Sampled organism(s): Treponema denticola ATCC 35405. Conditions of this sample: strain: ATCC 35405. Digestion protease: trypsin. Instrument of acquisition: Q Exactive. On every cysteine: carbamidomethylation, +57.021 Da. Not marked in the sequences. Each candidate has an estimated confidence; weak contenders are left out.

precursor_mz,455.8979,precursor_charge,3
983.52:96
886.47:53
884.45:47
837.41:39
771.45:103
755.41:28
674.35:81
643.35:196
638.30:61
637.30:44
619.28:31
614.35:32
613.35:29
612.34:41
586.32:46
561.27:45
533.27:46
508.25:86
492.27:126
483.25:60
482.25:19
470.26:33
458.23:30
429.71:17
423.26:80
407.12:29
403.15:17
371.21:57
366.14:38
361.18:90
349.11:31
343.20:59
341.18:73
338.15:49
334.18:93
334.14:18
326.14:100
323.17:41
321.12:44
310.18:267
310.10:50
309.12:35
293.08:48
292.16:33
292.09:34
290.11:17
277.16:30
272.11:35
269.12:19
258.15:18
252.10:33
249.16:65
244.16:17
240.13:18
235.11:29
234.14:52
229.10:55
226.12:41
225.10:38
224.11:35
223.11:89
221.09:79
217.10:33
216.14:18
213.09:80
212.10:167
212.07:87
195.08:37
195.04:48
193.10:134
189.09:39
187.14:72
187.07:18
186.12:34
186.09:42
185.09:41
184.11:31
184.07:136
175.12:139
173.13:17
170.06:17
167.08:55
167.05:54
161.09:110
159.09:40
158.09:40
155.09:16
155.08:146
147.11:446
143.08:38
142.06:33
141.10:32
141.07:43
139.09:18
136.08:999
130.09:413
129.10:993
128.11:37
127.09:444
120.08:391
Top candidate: GPNNPDKGYLYK
Est. probability: 99%
Calculated monoisotopic mass: 1364.6725 Da
Error: -0.4 ppm
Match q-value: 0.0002
Observed mass: 1364.672 Da
Peak labels: [(147.11, "y1"), (310.18, "y2"), (423.26, "y3"), (586.32, "y4"), (643.35, "y5"), (771.45, "y6"), (886.47, "y7"), (983.52, "y8"), (492.27, "y8++"), (155.08, "b2"), (269.12, "b3"), (129.10, "y1-H2O"), (130.09, "y1-NH3"), (292.16, "y2-H2O"), (483.25, "y8-H2O++"), (252.10, "b3-NH3"), (366.14, "b4-NH3"), (127.09, "a2"), (184.11, "internal PN-CO"), (185.09, "internal PD-CO"), (186.12, "internal KG"), (193.10, "internal GY-CO"), (212.10, "internal PN"), (213.09, "internal PD"), (221.09, "internal GY"), (229.10, "internal NN"), (249.16, "internal YL-CO"), (277.16, "internal YL"), (326.14, "internal PNN"), (334.18, "internal GYL"), (341.18, "internal PDK"), (561.27, "internal PDKGY"), (674.35, "internal PDKGYL"), (136.08, "immonium Y")]